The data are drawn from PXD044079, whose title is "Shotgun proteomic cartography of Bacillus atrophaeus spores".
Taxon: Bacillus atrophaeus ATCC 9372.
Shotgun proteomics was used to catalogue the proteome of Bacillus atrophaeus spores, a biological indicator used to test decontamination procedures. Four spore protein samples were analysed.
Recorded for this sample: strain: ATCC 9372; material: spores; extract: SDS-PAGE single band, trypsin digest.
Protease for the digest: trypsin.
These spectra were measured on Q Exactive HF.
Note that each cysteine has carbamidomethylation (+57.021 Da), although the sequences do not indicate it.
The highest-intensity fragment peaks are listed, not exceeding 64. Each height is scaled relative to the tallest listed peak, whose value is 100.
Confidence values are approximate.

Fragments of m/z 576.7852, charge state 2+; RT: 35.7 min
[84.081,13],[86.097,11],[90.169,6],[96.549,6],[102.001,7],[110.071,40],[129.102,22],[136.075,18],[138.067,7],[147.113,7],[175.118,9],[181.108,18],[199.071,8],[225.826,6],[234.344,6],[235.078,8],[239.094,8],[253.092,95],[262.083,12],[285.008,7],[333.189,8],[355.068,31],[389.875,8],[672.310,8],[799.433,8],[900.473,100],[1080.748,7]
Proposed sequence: HDPLAVEESR [60%] / something unlisted [40%]
What each peak is:
86.097 imm. L/I
110.071 imm. H
175.118 y1
235.078 b2-H2O
253.092 b2
900.473 y8